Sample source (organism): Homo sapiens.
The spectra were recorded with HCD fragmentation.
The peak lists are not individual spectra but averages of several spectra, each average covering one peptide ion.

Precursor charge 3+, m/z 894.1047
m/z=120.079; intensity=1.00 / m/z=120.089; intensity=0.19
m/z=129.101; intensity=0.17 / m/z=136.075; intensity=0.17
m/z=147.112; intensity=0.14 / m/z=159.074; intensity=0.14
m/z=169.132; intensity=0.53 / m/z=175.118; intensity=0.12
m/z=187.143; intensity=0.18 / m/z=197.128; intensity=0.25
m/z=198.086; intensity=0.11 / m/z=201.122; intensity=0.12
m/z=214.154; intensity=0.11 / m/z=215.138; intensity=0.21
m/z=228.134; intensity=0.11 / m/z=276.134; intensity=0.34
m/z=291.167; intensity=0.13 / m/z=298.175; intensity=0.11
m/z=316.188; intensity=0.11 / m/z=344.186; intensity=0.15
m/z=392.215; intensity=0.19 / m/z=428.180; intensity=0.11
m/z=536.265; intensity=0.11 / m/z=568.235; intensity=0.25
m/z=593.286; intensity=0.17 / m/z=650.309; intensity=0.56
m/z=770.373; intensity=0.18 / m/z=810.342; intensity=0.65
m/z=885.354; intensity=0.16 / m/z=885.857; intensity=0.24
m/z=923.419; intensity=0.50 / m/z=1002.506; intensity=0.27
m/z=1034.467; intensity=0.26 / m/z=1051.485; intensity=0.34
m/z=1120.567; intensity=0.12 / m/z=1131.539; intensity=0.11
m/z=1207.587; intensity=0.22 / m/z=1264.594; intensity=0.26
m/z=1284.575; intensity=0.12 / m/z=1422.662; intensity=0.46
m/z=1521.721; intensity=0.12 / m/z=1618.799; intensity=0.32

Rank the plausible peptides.
QSAASSAIAFQPVGTGGVQLC(cam)GGGSTGSK
Assignment confidence: 0.99

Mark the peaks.
120.079 is immonium F; 129.101 is y1-H2O; 147.112 is y1; 159.074 is int SA; 169.132 is int PV-CO; 197.128 is int PV; 198.086 is b2-H2O; 228.134 is int VQ; 276.134 is int FQ; 291.167 is y3; 392.215 is y4; 428.180 is b5-NH3; 536.265 is y6; 593.286 is y7; 650.309 is y8; 770.373 is b9-NH3; 810.342 is y9; 923.419 is y10; 1034.467 is y11-NH3; 1051.485 is y11; 1207.587 is y13; 1264.594 is y14; 1422.662 is y16; 1521.721 is y17; 1618.799 is y18

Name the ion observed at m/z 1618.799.
mz=1618.799; ion=y18; description=the last 18 residues (PVGTGGVQLCGGGSTGSK), charge 1+